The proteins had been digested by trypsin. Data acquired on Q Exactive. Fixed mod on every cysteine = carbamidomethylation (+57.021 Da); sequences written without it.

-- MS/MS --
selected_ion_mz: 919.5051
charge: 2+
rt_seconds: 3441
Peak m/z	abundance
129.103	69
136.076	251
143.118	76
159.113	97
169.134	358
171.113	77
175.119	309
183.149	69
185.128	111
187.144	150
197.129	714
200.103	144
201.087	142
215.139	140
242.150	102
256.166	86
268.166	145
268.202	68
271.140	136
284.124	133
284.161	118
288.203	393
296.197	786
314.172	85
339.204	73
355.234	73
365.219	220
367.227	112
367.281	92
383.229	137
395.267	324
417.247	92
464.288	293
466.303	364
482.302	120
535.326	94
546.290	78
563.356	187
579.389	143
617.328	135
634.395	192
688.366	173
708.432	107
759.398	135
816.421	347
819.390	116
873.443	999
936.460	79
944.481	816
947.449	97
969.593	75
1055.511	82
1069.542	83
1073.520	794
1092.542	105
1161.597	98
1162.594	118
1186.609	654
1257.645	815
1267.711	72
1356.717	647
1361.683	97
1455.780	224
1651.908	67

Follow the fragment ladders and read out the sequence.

Precursor m/z 919.5051, charge 2+, neutral mass 1836.996 Da.

Take water plus a proton (19.018) as the start and read the y series from the C-terminus:
y1 175.119: +156.101 = R
y2 288.203: +113.084 = L/I
y3 417.247: +129.044 = E
y4 546.290: +129.043 = E
y5 617.328: +71.038 = A
y6 688.366: +71.038 = A
y7 759.398: +71.032 = A
y8 816.421: +57.023 = G
y9 873.443: +57.022 = G
y10 944.481: +71.038 = A
y11 1073.520: +129.039 = E
y12 1186.609: +113.089 = L/I
y13 1257.645: +71.036 = A
y14 1356.717: +99.072 = V
y15 1455.780: +99.063 = V
y17 1651.908: +196.128 = possibly P + V (order not shown)
From the last y ion up to MH+: 186.09 = possibly W, or S + V (order not shown)

b ions in order from the N-terminus, measured from a proton (1.007):
b 284.161: +283.154 = an unresolved gap
b 383.229: +99.068 = V
b 482.302: +99.073 = V

b 284.161 plus y 1651.908 differs from the neutral mass plus two protons by 97.06 = P

Together the steps give [gap 186.09]PVVVALEAGGAAAEELR, with each open stretch written as its mass. Mass does not tell L from I, so L stands for either.

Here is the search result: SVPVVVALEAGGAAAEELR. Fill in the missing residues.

SV weighs 186.100, for the gap of 186.09.
Peptide mass: 1836.995 Da (calculated).

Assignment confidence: 99%
Peak identities: VA-CO internal 143.118, a2 159.113, VP-CO internal 169.134, VA internal 171.113, y1 175.119, AL internal 185.128, VP internal 197.129, GAA internal 200.103, EA internal 201.087, a3 256.166, GAAA internal 271.140, b3 284.161, y2 288.203, VPV internal 296.197, ALE internal 314.172, a4 355.234, b4-H2O 365.219, b4 383.229, VPVV internal 395.267, y3 417.247, b5-H2O 464.288, PVVVA internal 466.303, b5 482.302, y4 546.290, b6-H2O 563.356, PVVVAL internal 579.389, y5 617.328, b7-H2O 634.395, y6 688.366, y7 759.398, y8 816.421, y9 873.443, y10 944.481, y11-H2O 1055.511, y11 1073.520, y12 1186.609, y13 1257.645, y14 1356.717, y15 1455.780, y17 1651.908